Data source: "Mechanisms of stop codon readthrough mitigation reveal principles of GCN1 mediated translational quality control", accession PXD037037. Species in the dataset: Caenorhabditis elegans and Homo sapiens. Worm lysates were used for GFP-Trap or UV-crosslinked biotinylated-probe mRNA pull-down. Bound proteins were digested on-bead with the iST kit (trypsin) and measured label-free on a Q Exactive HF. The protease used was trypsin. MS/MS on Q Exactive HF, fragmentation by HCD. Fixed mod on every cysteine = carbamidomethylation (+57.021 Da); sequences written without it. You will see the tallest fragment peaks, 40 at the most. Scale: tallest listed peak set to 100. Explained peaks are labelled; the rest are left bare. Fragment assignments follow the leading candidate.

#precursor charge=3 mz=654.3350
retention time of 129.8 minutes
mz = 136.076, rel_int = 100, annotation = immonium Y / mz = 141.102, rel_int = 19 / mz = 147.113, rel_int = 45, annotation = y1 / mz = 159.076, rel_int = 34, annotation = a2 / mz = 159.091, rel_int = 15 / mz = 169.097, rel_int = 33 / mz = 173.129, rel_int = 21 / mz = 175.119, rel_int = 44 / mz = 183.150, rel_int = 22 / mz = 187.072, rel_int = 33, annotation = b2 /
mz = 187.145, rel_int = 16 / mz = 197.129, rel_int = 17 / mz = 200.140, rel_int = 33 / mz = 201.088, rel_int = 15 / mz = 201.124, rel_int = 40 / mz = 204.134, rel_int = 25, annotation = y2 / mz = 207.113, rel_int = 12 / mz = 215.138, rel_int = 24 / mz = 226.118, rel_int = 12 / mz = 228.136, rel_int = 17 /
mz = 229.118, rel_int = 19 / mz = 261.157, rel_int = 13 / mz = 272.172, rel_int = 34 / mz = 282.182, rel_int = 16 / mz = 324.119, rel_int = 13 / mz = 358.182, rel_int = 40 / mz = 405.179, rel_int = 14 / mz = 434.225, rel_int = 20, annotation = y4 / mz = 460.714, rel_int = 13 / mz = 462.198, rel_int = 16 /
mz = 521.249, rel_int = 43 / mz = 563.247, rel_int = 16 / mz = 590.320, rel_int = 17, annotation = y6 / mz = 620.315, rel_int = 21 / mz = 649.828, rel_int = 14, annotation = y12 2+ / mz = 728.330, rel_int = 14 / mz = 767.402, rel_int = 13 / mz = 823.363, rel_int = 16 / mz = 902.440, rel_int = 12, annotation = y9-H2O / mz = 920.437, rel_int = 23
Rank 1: DALYSIHQIAQMGVTEGK [0.90]
Formula: C85H137N23O28S
Intensity explained: 31%
Bond coverage: 6 of 17
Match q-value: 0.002
Source protein: Cysteine protease atg-4.1 (atg-4.1, K8ESC5)
Protein's organism: Caenorhabditis elegans
Observed mass: 1959.983 Da
Order not shown by the fragments: D1-A2, L3-I6, H7-M12, G13-V14, T15-E16